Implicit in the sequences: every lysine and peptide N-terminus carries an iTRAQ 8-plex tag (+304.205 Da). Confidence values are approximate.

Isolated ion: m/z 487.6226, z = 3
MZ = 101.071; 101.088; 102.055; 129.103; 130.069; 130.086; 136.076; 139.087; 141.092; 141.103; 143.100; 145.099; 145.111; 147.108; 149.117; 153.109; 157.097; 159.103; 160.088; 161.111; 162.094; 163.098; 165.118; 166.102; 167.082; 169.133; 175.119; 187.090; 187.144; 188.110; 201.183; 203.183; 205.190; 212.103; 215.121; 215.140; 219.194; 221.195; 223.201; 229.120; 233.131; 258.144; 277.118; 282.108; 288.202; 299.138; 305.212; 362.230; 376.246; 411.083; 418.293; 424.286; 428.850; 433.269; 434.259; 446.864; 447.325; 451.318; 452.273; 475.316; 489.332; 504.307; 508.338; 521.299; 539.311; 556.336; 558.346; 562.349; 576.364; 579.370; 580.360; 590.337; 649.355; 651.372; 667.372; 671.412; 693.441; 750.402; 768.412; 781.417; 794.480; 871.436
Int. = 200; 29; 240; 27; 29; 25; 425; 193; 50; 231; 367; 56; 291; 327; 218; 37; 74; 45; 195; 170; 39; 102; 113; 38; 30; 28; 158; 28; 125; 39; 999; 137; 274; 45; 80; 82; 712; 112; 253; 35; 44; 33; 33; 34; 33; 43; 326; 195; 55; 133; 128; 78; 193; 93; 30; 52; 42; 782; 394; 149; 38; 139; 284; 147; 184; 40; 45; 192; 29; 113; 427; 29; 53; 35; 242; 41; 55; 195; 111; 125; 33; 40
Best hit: FSQTLEK (confidence 0.99)
PTMs: only the fixed ones
Chemical formula: C52[13C]14H109N15[15N]2O19
Calculated mass: 1459.8496 Da
Error: -2.5 ppm
Share of listed intensity explained: 30%
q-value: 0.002
Source protein: Isocitrate dehydrogenase [NADP] (A0A3Q1G8R7)
Protein positions: 395-401
Organism: Acanthochromis polyacanthus
Residues the ladder does not order: none
Fragment ions: [(451.318, "y1"), (580.360, "y2"), (693.441, "y3"), (794.480, "y4"), (452.273, "b1"), (539.311, "b2"), (667.372, "b3"), (768.412, "b4"), (562.349, "y2-H2O"), (521.299, "b2-H2O"), (649.355, "b3-H2O"), (750.402, "b4-H2O"), (424.286, "a1"), (101.071, "imm. Q"), (102.055, "imm. E"), (305.212, "cleaved tag")]

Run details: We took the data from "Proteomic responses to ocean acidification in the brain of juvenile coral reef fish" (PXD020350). Biological source: Acanthochromis polyacanthus. Experimental condition: material: whole brain; time: juvenile, 5 weeks old; extract: protein, tryptic peptides, SCX fractionated; mixed channels: control and elevated CO2 (short-term, long-term, inter-generational) for sensitive and tolerant parental phenotypes. The protease here was trypsin. What were the spectra measured on? Q Exactive HF.